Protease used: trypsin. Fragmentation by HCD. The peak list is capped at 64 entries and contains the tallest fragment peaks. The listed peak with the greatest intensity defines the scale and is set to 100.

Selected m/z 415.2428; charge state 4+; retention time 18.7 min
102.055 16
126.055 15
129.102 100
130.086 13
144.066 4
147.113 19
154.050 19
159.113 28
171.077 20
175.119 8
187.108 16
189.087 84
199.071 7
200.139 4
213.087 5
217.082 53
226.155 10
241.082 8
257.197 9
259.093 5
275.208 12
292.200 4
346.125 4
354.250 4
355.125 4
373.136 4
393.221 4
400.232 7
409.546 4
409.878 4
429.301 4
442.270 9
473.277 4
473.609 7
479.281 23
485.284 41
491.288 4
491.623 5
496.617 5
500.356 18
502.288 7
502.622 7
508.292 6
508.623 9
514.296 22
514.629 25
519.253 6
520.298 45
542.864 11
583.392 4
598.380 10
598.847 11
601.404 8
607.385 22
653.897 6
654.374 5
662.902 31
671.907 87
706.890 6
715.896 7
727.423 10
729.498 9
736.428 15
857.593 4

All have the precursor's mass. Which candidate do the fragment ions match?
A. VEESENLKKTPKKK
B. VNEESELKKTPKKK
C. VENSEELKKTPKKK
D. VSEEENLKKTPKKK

Result: D, VSEEENLKKTPKKK.

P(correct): 99%
Peak assignments: immonium E = 102.06 | y1-H2O+ = 129.10 | y1-NH3+ = 130.09 | y1+ = 147.11 | a2+ = 159.11 | b2+ = 187.11 | y2-H2O+ = 257.20 | y2+ = 275.21 | y5-H2O++ = 292.20 | internal SEE = 346.13 | internal PKK = 354.25 | internal EEN-H2O = 355.13 | internal EEN = 373.14 | y7++ = 429.30 | y12+++ = 491.29 | y12+++ isotope = 491.62 | y4+ = 500.36 | y13+++ = 520.30 | y9++ = 542.86 | y5-H2O+ = 583.39 | y10-H2O++ = 598.38 | y5+ = 601.40 | y10++ = 607.39 | y11-H2O++ = 662.90 | y11++ = 671.91 | y12-H2O++ = 727.42 | y6+ = 729.50 | y12++ = 736.43 | y7+ = 857.59